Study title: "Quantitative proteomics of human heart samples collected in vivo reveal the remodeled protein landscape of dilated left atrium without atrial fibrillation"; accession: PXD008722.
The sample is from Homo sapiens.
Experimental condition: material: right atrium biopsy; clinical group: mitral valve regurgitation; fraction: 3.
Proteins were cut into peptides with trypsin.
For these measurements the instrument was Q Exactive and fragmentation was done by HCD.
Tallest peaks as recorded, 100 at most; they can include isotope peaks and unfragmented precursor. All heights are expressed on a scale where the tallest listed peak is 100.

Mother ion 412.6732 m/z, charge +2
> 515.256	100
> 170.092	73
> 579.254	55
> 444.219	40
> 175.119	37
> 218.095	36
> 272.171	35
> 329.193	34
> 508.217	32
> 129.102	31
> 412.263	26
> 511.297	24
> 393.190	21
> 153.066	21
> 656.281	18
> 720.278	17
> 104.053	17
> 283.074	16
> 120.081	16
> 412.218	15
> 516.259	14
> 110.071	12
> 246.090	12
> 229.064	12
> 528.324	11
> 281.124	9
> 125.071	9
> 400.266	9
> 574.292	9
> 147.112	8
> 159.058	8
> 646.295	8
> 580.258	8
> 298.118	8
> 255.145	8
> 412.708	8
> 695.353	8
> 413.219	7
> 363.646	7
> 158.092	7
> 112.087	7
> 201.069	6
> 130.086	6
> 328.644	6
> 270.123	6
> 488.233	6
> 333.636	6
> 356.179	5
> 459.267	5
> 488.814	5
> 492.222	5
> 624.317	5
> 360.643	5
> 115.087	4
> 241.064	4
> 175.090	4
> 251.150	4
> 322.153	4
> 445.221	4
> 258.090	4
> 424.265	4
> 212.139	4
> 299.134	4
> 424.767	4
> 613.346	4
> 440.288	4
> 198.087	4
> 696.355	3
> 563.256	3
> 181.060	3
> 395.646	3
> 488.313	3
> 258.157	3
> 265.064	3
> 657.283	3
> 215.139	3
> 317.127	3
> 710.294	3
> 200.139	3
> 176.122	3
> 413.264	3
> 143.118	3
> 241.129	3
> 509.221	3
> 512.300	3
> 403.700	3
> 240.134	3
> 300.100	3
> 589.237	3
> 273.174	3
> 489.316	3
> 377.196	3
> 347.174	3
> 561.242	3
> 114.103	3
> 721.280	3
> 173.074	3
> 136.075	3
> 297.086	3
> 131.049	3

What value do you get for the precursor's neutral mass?
It is 823.332 Da, since (m/z − 1.00728) × 2 gives that value.

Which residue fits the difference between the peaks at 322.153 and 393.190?
Taking the difference yields 71.037, in agreement with alanine (A), residue mass 71.037.

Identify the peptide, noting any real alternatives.
NMADAM(ox)R (confident, 99%)

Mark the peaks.
imm. M (104.05), imm. R-NH3 (112.09), y1-NH3 (158.09), y1 (175.12), y1 isotope (176.12), a2 (218.10), b2-NH3 (229.06), b2 (246.09), y2-CH4SO (258.16), y5-H2O 2+ (281.12), b3-NH3 (300.10), b3 (317.13), y2 (322.15), y3-CH4SO (329.19), y3 (393.19), y4-CH4SO (444.22), y4-CH4SO isotope (445.22), y4 (508.22), y4 isotope (509.22), y5-CH4SO (515.26), y5-CH4SO isotope (516.26), y5-H2O (561.24), y5 (579.25), y5 isotope (580.26), y6-CH4SO (646.30), y6 (710.29)